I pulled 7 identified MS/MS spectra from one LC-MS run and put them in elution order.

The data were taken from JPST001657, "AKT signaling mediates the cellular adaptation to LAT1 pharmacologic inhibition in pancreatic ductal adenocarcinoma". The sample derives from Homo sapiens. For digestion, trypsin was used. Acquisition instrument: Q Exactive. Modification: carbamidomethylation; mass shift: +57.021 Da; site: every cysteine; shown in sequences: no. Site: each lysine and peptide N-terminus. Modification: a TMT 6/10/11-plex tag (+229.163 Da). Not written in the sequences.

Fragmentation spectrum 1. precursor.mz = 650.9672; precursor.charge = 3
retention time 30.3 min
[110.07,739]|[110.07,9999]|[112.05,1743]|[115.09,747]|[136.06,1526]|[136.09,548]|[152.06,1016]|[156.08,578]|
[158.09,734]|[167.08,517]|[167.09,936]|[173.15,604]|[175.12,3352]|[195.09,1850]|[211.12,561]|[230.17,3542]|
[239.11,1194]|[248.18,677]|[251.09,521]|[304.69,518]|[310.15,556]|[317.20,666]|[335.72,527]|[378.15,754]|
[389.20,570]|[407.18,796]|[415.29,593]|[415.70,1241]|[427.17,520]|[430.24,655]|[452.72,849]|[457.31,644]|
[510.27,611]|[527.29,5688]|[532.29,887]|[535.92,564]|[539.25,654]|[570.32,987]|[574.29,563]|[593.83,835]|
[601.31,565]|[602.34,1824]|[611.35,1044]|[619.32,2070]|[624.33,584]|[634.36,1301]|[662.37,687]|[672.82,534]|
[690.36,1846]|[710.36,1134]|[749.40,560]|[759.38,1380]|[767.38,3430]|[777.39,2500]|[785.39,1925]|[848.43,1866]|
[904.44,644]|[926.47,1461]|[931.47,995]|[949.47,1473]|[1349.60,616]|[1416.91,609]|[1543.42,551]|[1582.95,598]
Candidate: SGTGSASATHGGGS[+79.9663]PPGTR
ID confidence: 0.99
Formula: C72[13C]4H125N25[15N]O32P
Peaks accounted for:
mz,ion
175.12,y(1)
430.24,y(4)
527.29,y(5)
317.20,b(1)
532.29,b(4)
619.32,b(5)
690.36,b(6)
777.39,b(7)
848.43,b(8)
949.47,b(9)
158.09,y(1)-NH3
510.27,y(5)-NH3
710.36,y(8)-H3PO4
767.38,y(9)-H3PO4
904.44,y(10)-H3PO4
452.72,y(10)-H3PO4++
601.31,b(5)-H2O
759.38,b(7)-H2O
931.47,b(9)-H2O
662.37,a(6)
749.40,a(7)
167.09,int(HG-CO)
195.09,int(HG)
211.12,int(TH-CO)
239.11,int(TH)
310.15,int(ATH)
110.07,imm(H)
230.17,intact tag

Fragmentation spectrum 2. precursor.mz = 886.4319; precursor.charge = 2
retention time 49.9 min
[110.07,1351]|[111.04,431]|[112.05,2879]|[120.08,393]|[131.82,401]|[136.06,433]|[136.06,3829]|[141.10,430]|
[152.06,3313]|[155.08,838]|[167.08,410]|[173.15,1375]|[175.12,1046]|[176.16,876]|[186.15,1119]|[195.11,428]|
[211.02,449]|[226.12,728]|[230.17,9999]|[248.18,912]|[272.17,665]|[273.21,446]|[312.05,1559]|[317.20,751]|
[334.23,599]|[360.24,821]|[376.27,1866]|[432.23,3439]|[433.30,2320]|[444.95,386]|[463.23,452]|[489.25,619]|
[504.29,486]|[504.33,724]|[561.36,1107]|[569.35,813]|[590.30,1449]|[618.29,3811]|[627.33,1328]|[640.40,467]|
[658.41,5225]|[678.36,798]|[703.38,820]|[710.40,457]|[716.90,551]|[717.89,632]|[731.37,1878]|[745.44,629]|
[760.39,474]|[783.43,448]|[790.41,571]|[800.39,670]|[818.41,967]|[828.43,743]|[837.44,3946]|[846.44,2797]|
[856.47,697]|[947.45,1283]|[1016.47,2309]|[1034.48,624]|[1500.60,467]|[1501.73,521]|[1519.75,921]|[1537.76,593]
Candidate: SN[+0.9840]GELS[+79.9663]ESPGAGK
ID confidence: 0.90
Formula: C65[13C]8H121N16[15N]2O30P
Peaks accounted for:
mz,ion
376.27,y(1)
433.30,y(2)
504.33,y(3)
561.36,y(4)
658.41,y(5)
745.44,y(6)
317.20,b(1)
432.23,b(2)
489.25,b(3)
618.29,b(4)
731.37,b(5)
856.47,y(7)-H2O
800.39,b(6)-H3PO4
1016.47,b(8)-H3PO4
590.30,a(4)
703.38,a(5)
837.44,p-H3PO4++
226.12,int(PGA)
230.17,intact tag

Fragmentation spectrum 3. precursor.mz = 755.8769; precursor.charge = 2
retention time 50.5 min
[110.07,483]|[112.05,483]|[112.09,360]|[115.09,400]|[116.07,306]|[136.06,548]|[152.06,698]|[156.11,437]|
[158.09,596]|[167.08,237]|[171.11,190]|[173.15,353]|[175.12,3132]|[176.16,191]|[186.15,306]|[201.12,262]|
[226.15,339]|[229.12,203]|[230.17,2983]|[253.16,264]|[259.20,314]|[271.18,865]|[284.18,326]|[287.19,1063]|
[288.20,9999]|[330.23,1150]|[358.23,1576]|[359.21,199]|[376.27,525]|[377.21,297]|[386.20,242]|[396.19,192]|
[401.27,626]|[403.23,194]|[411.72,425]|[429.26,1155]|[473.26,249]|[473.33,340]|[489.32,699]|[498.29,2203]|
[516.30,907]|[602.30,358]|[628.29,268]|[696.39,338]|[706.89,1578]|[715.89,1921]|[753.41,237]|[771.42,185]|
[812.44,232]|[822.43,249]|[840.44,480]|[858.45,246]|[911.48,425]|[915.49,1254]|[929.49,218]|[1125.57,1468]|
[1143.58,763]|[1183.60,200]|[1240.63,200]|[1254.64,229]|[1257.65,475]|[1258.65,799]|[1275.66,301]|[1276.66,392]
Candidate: GAAS[+79.9663]PTGSAVDIR
ID confidence: 0.95
Formula: C57[13C]4H105N17[15N]O24P
Peaks accounted for:
mz,ion
175.12,y(1)
288.20,y(2)
403.23,y(3)
915.49,y(9)
287.19,b(1)
358.23,b(2)
429.26,b(3)
158.09,y(1)-NH3
271.18,y(2)-NH3
386.20,y(3)-NH3
498.29,b(4)-H3PO4
696.39,b(6)-H3PO4
753.41,b(7)-H3PO4
840.44,b(8)-H3PO4
911.48,b(9)-H3PO4
1125.57,b(11)-H3PO4
259.20,a(1)
330.23,a(2)
401.27,a(3)
706.89,p-H3PO4++
171.11,int(AV)
201.12,int(DI-CO)
229.12,int(DI)
112.09,imm(R-NH3)
230.17,intact tag

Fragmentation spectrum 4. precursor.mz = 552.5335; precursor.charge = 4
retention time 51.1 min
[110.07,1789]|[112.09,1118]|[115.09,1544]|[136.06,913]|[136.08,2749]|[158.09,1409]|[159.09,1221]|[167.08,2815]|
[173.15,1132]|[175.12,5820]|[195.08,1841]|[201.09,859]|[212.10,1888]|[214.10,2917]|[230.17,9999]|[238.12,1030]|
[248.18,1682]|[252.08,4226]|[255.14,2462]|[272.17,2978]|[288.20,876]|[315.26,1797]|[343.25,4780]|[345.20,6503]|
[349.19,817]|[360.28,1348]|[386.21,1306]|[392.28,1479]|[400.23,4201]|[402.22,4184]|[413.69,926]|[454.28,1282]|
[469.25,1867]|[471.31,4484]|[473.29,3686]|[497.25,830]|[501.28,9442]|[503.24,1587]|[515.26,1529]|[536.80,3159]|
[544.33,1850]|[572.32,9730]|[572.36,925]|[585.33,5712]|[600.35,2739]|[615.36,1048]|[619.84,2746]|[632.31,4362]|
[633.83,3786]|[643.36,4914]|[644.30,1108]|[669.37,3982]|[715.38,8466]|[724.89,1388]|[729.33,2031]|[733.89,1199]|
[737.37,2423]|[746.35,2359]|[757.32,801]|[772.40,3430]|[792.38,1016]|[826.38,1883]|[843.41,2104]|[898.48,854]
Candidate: N[+0.9840]GVAAEVS[+79.9663]PAKEENPR
ID confidence: 0.90
Formula: C85[13C]8H154N23[15N]2O34P
Peaks accounted for:
mz,ion
175.12,y(1)
272.17,y(2)
386.21,y(3)
515.26,y(4)
644.30,y(5)
536.80,y(7)++
585.33,y(8)++
345.20,b(1)
402.22,b(2)
501.28,b(3)
572.32,b(4)
643.36,b(5)
772.40,b(6)
158.09,y(1)-NH3
255.14,y(2)-NH3
497.25,y(4)-H2O
619.84,y(9)-H3PO4++
669.37,y(10)-H3PO4++
733.89,y(11)-H3PO4++
473.29,a(3)
544.33,a(4)
615.36,a(5)
201.09,int(AE)
212.10,int(NP)
898.48,int(PAKEEN)
112.09,imm(R-NH3)
230.17,intact tag

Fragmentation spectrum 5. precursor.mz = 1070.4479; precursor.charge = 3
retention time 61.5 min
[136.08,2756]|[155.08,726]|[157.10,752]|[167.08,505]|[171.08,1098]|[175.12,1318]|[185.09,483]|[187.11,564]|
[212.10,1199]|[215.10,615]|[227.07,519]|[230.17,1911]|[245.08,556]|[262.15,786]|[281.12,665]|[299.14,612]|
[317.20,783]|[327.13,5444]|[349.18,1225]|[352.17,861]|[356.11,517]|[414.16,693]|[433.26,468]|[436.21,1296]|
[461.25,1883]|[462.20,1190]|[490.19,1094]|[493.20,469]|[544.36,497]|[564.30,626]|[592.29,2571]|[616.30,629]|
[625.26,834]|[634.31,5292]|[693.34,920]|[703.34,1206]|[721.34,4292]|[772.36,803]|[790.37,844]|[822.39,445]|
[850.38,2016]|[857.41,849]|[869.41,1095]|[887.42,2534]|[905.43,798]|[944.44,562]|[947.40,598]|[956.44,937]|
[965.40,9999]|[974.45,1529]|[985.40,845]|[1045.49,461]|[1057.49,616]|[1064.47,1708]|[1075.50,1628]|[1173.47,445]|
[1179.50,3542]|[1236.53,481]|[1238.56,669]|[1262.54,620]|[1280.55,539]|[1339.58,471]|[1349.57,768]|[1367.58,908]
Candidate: SGSMEEDVDTSP[+15.9949]GGDYYTSPS[+79.9663]SPTSSSR with an M+1 precursor
ID confidence: 0.99
Formula: C124[13C]4H196N32[15N]O59PS
Peaks accounted for:
mz,ion
175.12,y(1)
262.15,y(2)
349.18,y(3)
436.21,y(4)
634.31,y(6)
985.40,y(9)
493.20,y(9)++
1173.47,y(11)
317.20,b(1)
461.25,b(3)
592.29,b(4)
721.34,b(5)
850.38,b(6)
965.40,b(7)
1064.47,b(8)
1179.50,b(9)
1280.55,b(10)
1367.58,b(11)
616.30,y(6)-H2O
352.17,y(7)-H2O++
790.37,y(8)-H3PO4
887.42,y(9)-H3PO4
974.45,y(10)-H3PO4
1075.50,y(11)-H3PO4
1238.56,y(12)-H3PO4
947.40,b(7)-H2O
1262.54,b(10)-H2O
1349.57,b(11)-H2O
433.26,a(3)
564.30,a(4)
693.34,a(5)
822.39,a(6)
1339.58,a(11)
157.10,int(SP-CO)
167.08,int(SP-H2O)
171.08,int(P[+15.9949]G)
185.09,int(SP)
187.11,int(DV-CO)
215.10,int(DV)
227.07,int(ED-H2O)
245.08,int(ED)
136.08,imm(Y)
230.17,intact tag

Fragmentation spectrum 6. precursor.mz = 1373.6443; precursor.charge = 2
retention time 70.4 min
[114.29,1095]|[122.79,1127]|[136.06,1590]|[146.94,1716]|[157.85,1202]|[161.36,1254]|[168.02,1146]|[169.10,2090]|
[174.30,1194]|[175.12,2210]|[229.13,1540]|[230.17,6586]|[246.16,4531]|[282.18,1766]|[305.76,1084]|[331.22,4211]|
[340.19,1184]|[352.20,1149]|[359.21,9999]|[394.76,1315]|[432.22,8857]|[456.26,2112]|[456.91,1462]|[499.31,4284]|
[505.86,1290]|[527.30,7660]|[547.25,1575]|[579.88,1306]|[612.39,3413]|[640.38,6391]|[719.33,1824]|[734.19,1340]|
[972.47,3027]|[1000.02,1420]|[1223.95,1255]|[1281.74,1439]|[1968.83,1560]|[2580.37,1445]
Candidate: EPALPLEPDS[+79.9663]GGNTSPGVTAN[+0.9840]GEAR
ID confidence: 0.90
Formula: C109[13C]4H182N30[15N]O46P
Peaks accounted for:
mz,ion
175.12,y(1)
246.16,y(2)
432.22,y(4)
547.25,y(5)
719.33,y(7)
972.47,y(10)
359.21,b(1)
456.26,b(2)
527.30,b(3)
640.38,b(4)
229.13,y(2)-NH3
331.22,a(1)
499.31,a(3)
612.39,a(4)
169.10,int(PA)
282.18,int(PAL)
340.19,int(PLE)
230.17,intact tag

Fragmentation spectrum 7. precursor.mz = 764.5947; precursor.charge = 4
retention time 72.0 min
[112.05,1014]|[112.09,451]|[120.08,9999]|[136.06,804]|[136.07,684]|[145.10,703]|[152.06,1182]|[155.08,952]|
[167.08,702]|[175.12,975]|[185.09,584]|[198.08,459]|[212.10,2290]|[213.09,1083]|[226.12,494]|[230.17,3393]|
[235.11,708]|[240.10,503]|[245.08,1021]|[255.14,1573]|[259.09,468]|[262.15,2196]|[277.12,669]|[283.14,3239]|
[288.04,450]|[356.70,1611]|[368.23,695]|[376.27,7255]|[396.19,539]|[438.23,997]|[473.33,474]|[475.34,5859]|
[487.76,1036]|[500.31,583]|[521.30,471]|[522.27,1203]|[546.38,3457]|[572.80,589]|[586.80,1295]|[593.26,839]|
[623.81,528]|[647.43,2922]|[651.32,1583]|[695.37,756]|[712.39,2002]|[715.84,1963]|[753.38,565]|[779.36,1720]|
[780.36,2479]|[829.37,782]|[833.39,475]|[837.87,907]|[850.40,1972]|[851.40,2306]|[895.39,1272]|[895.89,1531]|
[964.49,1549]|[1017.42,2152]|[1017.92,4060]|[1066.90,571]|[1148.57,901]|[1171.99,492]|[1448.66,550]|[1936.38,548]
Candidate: NRPDYVS[+79.9663]EEEEDDEDFETAVK with an M+1 precursor
ID confidence: 0.95
Formula: C121[13C]8H195N28[15N]2O53P
Peaks accounted for:
mz,ion
376.27,y(1)
475.34,y(2)
546.38,y(3)
647.43,y(4)
1171.99,y(17)++
500.31,b(2)
712.39,b(4)
356.70,b(4)++
438.23,b(5)++
487.76,b(6)++
695.37,b(4)-NH3
522.27,b(7)-H3PO4++
586.80,b(8)-H3PO4++
651.32,b(9)-H3PO4++
715.84,b(10)-H3PO4++
780.36,b(11)-H3PO4++
837.87,b(12)-H3PO4++
895.39,b(13)-H3PO4++
1017.42,b(15)-H3PO4++
185.09,int(PD-CO)
213.09,int(PD)
245.08,int(ED)
259.09,int(EE)
277.12,int(FE)
112.09,imm(R-NH3)
120.08,imm(F)
136.07,imm(Y)
230.17,intact tag
895.89,b(13)-H3PO4++ isotope
1017.92,b(15)-H3PO4++ isotope